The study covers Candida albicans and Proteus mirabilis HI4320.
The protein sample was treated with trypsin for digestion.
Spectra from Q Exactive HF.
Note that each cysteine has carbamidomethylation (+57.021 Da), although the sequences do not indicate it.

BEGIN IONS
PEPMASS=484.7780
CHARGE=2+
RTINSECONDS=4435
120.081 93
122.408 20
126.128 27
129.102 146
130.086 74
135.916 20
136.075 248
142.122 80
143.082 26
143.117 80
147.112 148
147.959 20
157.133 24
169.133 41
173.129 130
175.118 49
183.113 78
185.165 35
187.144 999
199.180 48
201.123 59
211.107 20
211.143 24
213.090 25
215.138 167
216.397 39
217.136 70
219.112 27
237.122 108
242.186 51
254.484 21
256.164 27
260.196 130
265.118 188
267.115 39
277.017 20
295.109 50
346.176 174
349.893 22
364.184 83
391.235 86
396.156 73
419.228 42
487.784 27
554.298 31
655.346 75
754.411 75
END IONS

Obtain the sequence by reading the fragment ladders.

The precursor, m/z 484.7780 with charge state 2+, has neutral mass 967.541 Da.

The y ladder begins at 19.018 (water plus a proton) and is read from the C-terminus:
y1 147.112: +128.094 = K
y2 260.196: +113.084 = L/I
y3 391.235: +131.039 = M
y4 554.298: +163.063 = Y
y5 655.346: +101.048 = T
y6 754.411: +99.065 = V
Intact peptide (MH+) less the final y ion: 214.14 = a gap that could be L/I + T

Result: {214.14}VTYMLK, incomplete where a mass is shown. Leu and Ile weigh the same, so both are written L.

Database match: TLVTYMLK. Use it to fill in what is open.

214.14 = TL (calculated 214.132)
The peptide's calculated mass is 967.541 Da.

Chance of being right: 0.99
Annotated peaks:
129.102	y1-H2O
130.086	y1-NH3
136.075	immonium Y
147.112	y1
173.129	int. VT-CO
183.113	int. VT-H2O
187.144	a2
201.123	int. VT
215.138	b2
237.122	int. TY-CO
242.186	y2-H2O
260.196	y2
265.118	int. TY
267.115	int. YM-CO
295.109	int. YM
346.176	int. VTY-H2O
364.184	int. VTY
391.235	y3
396.156	int. TYM
554.298	y4
655.346	y5
754.411	y6